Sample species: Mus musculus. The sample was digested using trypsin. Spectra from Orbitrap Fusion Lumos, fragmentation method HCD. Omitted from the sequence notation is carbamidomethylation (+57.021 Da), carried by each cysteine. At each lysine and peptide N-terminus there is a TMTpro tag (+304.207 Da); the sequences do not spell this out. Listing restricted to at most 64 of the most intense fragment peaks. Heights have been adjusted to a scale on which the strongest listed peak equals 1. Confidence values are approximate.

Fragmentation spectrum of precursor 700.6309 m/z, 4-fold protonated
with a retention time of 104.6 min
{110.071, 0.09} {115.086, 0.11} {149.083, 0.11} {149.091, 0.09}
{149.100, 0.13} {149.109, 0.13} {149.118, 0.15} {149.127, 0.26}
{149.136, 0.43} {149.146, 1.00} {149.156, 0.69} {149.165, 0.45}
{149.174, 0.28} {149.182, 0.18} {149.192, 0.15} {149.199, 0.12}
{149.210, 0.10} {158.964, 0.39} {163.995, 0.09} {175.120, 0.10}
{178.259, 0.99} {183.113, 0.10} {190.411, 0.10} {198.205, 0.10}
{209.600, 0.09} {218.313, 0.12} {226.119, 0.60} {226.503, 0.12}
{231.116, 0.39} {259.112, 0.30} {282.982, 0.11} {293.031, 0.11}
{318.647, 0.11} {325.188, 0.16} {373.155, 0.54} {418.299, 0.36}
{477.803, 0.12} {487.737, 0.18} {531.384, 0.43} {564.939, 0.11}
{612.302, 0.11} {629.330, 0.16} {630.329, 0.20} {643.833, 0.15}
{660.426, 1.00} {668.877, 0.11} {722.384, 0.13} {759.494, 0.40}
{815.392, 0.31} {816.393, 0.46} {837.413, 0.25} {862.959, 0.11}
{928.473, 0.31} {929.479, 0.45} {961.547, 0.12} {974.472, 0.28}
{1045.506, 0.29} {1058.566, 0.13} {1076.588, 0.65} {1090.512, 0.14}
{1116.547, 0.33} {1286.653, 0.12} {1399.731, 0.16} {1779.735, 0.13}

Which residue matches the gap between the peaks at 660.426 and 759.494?
The interval measures 99.068 and matches valine (V), residue mass 99.068.

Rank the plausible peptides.
- LLEVSDDPQVLAVAAHDVGEYVR | secure

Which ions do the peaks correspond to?
imm H (110.071), y1 (175.120), internal-PQV (325.188), b1 (418.299), y8++ (487.737), b2 (531.384), y12++ (643.833), b3 (660.426), y6 (722.384), b4 (759.494), y7 (837.413), b6 (961.547), y8 (974.472), y9 (1045.506), b7-H2O (1058.566), b7 (1076.588), y10 (1116.547), y12 (1286.653), y13 (1399.731)

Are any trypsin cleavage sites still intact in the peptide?
None.

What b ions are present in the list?
b1, b2, b3, b4, b6 and b7.

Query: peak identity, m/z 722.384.
m/z 722.384 represents y6, namely the last 6 residues (VGEYVR), charge 1+.

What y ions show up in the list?
y1, y6, y7, y8, y9, y10, y12 and y13.